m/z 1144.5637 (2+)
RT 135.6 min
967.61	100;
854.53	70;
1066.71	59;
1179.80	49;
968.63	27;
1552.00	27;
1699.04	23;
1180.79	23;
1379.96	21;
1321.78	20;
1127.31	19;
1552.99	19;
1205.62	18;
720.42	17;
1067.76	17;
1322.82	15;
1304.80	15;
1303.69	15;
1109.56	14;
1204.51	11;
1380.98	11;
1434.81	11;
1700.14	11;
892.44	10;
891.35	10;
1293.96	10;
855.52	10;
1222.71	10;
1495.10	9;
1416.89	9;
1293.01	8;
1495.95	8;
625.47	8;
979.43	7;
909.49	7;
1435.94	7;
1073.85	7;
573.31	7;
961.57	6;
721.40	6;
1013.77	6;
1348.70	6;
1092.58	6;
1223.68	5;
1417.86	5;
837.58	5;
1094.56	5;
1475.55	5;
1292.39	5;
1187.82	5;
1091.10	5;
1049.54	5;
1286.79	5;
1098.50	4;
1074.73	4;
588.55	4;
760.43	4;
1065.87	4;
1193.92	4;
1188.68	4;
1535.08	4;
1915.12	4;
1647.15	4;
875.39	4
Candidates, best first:
1. QDMSQFGDSLLVINDEEIVK[Label:13C(6)15N(2)] (prob. 99%)
Mods: a heavy SILAC label on K20
Molecular formula: C92[13C]6H158N22[15N]2O36S
Theoretical neutral mass: 2287.1133 Da
Explained intensity: 81%
Bond coverage: 10 of 19
From protein: Uncharacterized protein SAV1226 (SAV1226, Q99UP2)
Location: 261-280
Taxon: Staphylococcus aureus
Observed mass: 2287.113 Da
Residues the ladder does not order: Q1-Q5, N14-D15, E16-K20
Ion assignments: {"b5-NH3": 573.31, "y5": 625.47, "b6-NH3": 720.42, "b6-NH3+i": 721.40, "y7-NH3": 837.58, "y7": 854.53, "y7+i": 855.52, "b8-H2O": 891.35, "b8-NH3": 892.44, "b8": 909.49, "y8": 967.61, "y8+i": 968.63, "b9-NH3": 979.43, "y9": 1066.71, "y9+i": 1067.76, "b10-NH3": 1092.58, "b10": 1109.56, "y10": 1179.80, "y10+i": 1180.79, "b11-NH3": 1205.62, "b11": 1222.71, "b11+i": 1223.68, "y11": 1293.01, "b12-H2O": 1303.69, "b12": 1321.78, "b12+i": 1322.82, "y12": 1379.96, "y12+i": 1380.98, "b13-H2O": 1416.89, "b13": 1434.81, "b13+i": 1435.94, "y13": 1495.10, "y13+i": 1495.95, "y14": 1552.00, "y14+i": 1552.99, "y15": 1699.04, "y15+i": 1700.14}

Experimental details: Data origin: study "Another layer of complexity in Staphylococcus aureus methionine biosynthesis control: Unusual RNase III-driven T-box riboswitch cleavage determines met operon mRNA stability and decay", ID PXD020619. The sample analysed here came from Staphylococcus aureus subsp. aureus str. Newman. Proteins were subjected to digestion with trypsin. Precursors were fragmented using CID. The fragment scans are low resolution (about ±0.5 m/z).